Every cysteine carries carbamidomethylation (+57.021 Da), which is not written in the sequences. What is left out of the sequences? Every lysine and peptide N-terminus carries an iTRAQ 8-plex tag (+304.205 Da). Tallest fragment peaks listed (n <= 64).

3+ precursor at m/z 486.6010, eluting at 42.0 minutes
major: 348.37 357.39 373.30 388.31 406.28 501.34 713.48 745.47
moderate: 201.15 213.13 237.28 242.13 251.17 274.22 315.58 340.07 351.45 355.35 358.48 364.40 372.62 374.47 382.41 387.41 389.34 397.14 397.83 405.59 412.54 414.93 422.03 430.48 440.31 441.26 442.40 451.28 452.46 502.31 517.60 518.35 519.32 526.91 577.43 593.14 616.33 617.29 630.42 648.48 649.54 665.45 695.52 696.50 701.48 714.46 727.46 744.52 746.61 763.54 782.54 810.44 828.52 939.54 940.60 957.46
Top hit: TLE[Dehydrated]DPDLNVR (45%) or TLED[Dehydrated]PDLNVR (45%)
From protein: Cullin-associated NEDD8-dissociated protein 1 (Cand1, P97536) | Residues: 1014-1023
Matched peaks, taking the likeliest candidate:
| m/z | ion |
|---|---|
| 357.39 | y6(2+) |
| 501.34 | y4 |
| 713.48 | y6 |
| 745.47 | b4 |
| 388.31 | y3 |
| 373.30 | b4(2+) |
| 406.28 | b1 |
| 348.37 | y6-H2O(2+) |
| 616.33 | y5 |
| 519.32 | b2 |
| 714.46 | y6+i |
| 939.54 | y8 |
| 414.93 | y7(2+) |
| 526.91 | y9(2+) or b7-H2O(2+) |
| 630.42 | b3 |
| 502.31 | y4+i |
| 422.03 | b5(2+) |
| 746.61 | b4+i |
| 251.17 | y4(2+) |
| 810.44 | y7-H2O |
| 593.14 | b8(2+) |
| 274.22 | y2 |
| 727.46 | b4-H2O |
| 389.34 | y3+i |
| 617.29 | y5+i |
| 940.60 | y8+i |
| 828.52 | y7 |
| 957.46 | b6 |

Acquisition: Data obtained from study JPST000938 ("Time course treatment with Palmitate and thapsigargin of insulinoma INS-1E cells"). This sample is of Rattus rattus origin. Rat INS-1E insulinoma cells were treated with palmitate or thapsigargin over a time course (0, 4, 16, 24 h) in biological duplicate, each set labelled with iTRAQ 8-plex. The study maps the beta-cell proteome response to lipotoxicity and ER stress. The sample: material: INS-1E insulinoma cells; strain: INS-1E. The protein sample was treated with trypsin for digestion. Fragmentation: CID; instrument: LTQ Orbitrap Velos. Fragment masses are of low resolution, good to about 0.5 m/z.